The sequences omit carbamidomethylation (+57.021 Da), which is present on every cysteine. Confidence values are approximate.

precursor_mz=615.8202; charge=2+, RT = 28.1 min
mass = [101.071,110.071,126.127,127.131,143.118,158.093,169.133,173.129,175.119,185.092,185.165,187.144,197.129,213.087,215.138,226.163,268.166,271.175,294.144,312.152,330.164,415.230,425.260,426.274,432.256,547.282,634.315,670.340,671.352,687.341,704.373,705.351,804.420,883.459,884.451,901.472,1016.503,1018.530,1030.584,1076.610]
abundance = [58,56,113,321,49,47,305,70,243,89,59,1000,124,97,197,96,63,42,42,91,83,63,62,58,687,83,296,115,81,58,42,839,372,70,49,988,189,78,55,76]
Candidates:
1. TLDPVASDSGLR (99%)
Mods: none
Error: +0.5 ppm
Explained intensity: 77%
Protein's organism: Actinosynnema pretiosum
Neutral mass: 1229.626 Da
Order taken from the database: T1-L2, S9-L11
Marked peaks: 175.119 (y1), 432.256 (y4), 547.282 (y5), 634.315 (y6), 705.351 (y7), 804.420 (y8), 901.472 (y9), 1016.503 (y10), 215.138 (b2), 330.164 (b3), 158.093 (y1-NH3), 271.175 (y2-NH3), 415.230 (y4-NH3), 687.341 (y7-H2O), 883.459 (y9-H2O), 884.451 (y9-NH3), 197.129 (b2-H2O), 312.152 (b3-H2O), 187.144 (a2), 185.092 (int(DP-CO)), 213.087 (int(DP)), 268.166 (int(PVA))

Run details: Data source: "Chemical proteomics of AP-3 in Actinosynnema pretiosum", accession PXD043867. Species sampled: Actinosynnema pretiosum. Conditions of this sample: strain: ATCC 31280; material: mycelium cell lysate; genotype: wild type; extract: photoaffinity probe pull-down, streptavidin enrichment; tmt mix: dead-YNE control probe (126) and QG-YNE AP-3 probe (127). The protein sample was treated with trypsin for digestion. Run on Orbitrap Fusion Lumos, fragmented with HCD.